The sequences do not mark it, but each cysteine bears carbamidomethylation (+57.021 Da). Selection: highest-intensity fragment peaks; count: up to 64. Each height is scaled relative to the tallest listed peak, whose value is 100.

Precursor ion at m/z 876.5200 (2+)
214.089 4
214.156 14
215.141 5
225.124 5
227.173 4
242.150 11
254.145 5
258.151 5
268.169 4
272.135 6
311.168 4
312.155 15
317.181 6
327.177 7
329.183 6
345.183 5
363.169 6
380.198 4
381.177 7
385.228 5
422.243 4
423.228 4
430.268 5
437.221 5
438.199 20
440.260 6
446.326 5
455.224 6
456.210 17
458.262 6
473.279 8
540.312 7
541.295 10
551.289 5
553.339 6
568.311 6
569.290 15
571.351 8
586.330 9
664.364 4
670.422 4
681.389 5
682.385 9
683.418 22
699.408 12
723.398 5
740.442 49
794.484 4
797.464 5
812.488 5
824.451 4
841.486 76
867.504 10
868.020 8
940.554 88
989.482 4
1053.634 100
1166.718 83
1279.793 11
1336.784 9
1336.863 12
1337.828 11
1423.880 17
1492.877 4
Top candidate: QLSSGLLLVTGPLALNR [0.99]
Mods: none | Elemental formula: C78H138N22O23 | Calculated monoisotopic mass: 1751.0305 Da | Precursor mass error: -2.9 ppm | Species: Oncorhynchus mykiss | Residues the ladder does not order: Q1-L2, S4-G5, P12-L13, A14-R17
Assignments: a2 at 214.156; b2-NH3 at 225.124; int. LL at 227.173; b2 at 242.150; y2-NH3 at 272.135; b3-H2O at 311.168; b3-NH3 at 312.155; b3 at 329.183; b5-H2O at 455.224; b5-NH3 at 456.210; y4 at 473.279; b6-H2O at 568.311; b6-NH3 at 569.290; b6 at 586.330; b7-H2O at 681.389; b7-NH3 at 682.385; y6 at 683.418; b7 at 699.408; y7 at 740.442; b8-H2O at 794.484; b8 at 812.488; y8-NH3 at 824.451; y8 at 841.486; p-H2O++ at 867.504; p-NH3++ at 868.020; y9 at 940.554; y10 at 1053.634; y11 at 1166.718; y12 at 1279.793; y14 at 1423.880; y15-H2O at 1492.877

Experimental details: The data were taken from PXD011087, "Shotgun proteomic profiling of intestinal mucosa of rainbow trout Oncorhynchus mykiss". The biological material was derived from Oncorhynchus mykiss. Experimental condition: material: posterior intestinal mucosa; treatment: Yersinia ruckeri biotype 2 (A7959-11) bath exposure; time: 3 days post exposure; extract: FASP tryptic digest. For digestion, trypsin was used. The measurements were made on TripleTOF 5600.